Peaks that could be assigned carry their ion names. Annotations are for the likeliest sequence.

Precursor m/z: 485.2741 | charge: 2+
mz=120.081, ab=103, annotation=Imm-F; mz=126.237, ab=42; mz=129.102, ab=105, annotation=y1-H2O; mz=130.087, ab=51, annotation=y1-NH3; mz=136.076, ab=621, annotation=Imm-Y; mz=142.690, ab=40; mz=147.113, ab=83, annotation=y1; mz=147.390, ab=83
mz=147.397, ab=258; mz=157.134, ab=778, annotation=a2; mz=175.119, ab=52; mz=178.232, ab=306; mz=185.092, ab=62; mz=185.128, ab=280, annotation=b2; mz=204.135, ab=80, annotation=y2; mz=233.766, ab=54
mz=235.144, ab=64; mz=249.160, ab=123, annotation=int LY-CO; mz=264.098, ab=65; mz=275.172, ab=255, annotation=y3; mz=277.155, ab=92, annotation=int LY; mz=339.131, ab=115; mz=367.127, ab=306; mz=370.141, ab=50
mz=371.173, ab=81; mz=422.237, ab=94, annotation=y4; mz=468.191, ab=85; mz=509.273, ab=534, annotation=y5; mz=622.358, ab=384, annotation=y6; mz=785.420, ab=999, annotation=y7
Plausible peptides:
1) ALYISFAGK [high, 99%]
PTMs: none
Elemental formula: C47H72N10O12
Monoisotopic mass: 968.5331 Da
Precursor error: +0.5 ppm
Bond coverage: 7 of 8
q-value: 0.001
Species: Trichoplusia ni
Measured neutral mass: 968.534 Da
Residues whose order the peaks leave open: A1-L2

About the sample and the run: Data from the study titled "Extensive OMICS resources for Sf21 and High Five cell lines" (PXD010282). The study's record names Spodoptera frugiperda and Trichoplusia ni. Sample conditions: strain: High Five; material: cells; extract: tryptic peptides, high pH reversed-phase prefractionated; method: MaxQuant Andromeda peak list, HCD FTMS. enzyme=trypsin. Fragments with a clear isotope pattern were recalculated as singly charged ions.